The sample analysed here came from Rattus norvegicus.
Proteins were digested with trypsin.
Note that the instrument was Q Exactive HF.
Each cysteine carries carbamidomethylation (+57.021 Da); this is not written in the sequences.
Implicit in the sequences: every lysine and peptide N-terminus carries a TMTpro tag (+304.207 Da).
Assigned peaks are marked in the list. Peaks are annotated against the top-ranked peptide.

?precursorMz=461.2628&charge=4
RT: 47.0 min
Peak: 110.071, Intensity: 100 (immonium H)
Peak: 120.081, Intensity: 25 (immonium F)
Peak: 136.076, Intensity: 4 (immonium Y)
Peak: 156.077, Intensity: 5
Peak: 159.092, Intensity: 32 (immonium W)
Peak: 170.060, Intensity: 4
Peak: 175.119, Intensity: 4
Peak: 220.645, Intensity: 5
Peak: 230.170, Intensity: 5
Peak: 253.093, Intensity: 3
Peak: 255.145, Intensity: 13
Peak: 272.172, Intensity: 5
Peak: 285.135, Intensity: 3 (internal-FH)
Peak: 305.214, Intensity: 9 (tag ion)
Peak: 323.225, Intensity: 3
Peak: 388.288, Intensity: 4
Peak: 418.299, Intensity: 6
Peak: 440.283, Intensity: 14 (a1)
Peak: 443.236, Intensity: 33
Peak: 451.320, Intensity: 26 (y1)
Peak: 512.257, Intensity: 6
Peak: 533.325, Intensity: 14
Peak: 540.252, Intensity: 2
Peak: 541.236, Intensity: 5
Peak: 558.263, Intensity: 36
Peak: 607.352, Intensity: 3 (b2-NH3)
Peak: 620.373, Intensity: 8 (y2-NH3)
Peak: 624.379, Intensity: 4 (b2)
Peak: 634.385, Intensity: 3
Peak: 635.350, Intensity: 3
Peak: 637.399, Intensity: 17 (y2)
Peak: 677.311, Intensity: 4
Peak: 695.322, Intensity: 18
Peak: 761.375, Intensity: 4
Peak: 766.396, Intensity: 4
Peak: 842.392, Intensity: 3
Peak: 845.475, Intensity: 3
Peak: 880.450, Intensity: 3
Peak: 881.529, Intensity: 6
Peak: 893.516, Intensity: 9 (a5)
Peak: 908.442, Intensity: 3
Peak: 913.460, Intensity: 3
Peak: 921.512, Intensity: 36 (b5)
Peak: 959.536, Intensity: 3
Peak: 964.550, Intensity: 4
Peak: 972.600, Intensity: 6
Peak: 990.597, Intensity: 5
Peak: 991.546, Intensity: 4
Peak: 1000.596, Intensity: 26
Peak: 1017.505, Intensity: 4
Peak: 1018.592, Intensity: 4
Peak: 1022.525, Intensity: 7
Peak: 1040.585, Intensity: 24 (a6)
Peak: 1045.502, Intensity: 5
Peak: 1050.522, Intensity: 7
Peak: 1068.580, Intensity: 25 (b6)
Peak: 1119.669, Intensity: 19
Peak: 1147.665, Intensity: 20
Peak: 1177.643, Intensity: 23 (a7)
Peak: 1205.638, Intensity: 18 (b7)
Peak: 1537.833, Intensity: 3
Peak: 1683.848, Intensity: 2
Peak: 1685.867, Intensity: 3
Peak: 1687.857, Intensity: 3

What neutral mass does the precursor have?
1841.022 Da, where the mass equals 4 times (m/z − 1.00728).

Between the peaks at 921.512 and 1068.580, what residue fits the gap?
The observed gap, 147.068, agrees with the residue mass of phenylalanine (F), 147.068.

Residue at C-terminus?
Lysine, symbol K.

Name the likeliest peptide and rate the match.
{"YRPAEFHWK": 0.99}

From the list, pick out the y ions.
y1 and y2.

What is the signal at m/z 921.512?
The peak at m/z 921.512 is b5: the first 5 residues (YRPAE), charge 1+.